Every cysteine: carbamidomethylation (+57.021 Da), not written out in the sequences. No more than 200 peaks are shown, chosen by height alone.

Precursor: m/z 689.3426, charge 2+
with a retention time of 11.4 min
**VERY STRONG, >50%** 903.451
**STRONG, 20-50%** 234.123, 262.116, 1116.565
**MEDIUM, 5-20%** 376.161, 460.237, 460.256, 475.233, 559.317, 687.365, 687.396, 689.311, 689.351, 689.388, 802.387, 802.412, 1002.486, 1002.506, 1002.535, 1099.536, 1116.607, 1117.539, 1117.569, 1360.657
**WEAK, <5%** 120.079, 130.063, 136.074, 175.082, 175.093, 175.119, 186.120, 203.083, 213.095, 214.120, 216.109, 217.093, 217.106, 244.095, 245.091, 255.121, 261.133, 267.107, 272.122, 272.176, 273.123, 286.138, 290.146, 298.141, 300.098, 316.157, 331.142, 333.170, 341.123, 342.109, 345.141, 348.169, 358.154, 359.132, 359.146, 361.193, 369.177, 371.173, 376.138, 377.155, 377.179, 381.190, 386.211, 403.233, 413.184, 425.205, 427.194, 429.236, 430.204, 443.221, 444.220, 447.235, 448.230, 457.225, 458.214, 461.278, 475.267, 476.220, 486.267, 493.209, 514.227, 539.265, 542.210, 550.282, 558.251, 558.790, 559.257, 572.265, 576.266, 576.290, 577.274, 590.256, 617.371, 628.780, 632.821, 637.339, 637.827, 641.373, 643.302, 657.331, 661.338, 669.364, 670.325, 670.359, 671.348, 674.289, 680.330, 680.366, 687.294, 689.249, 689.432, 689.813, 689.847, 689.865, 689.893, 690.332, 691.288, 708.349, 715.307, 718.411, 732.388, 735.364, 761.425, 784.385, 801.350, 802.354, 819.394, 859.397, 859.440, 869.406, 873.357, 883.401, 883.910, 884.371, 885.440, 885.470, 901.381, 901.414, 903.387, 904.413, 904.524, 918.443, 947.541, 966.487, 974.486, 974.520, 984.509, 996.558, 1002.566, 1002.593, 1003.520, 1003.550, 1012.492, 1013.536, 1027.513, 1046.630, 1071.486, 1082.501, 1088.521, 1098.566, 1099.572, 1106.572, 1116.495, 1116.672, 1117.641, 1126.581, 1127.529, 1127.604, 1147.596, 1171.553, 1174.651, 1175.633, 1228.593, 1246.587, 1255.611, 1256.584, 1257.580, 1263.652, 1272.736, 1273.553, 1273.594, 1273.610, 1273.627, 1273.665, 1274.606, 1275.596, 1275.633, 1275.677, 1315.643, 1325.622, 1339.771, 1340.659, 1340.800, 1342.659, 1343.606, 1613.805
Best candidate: NFNVTDQVGIDR
Match confidence: near certain
Close rivals: nothing close
Modifications: none; Elemental formula: C58H92N18O21; Bonds covered: 11 of 11; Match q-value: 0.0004; Species: Strongyloides stercoralis; Neutral mass: 1376.671 Da; Residues whose order the peaks leave open: none
Assignments: 903.451 y8, 1116.565 y10, 262.116 b2, 234.123 a2, 376.161 b3, 802.412 y7, 1002.535 y9, 460.256 y4, 687.365 y6, 559.317 y5, 475.233 b4, 1099.536 y10-NH3, 245.091 b2-NH3, 120.079 imm F, 359.132 b3-NH3, 290.146 y2, 670.359 y6-NH3, 1098.566 y10-H2O, 447.235 a4, 984.509 y9-H2O, 175.119 y1, 885.440 y8-H2O, 403.233 y3, 345.141 TDQ internal, 273.123 y2-NH3, 214.120 NV internal, 918.443 b8, 358.154 b3-H2O, 559.257 b5-NH3, 1099.572 y10-H2O+i, 457.225 b4-H2O, 669.364 y6-H2O, 801.350 b7-H2O, 1263.652 y11, 286.138 GID internal, 784.385 y7-H2O, 558.790 y10²⁺, 901.414 b8-NH3, 244.095 DQ internal, 443.221 y4-NH3, 550.282 y10-NH3²⁺, 1088.521 b10, 674.289 b6-NH3, 680.330 p-H2O²⁺, 348.169 a3, 386.211 y3-NH3, 1246.587 y11-NH3

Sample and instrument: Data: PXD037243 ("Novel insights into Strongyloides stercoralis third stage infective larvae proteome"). Origin (species): Strongyloides stercoralis. Cleaved with trypsin. Instrument | TripleTOF 5600.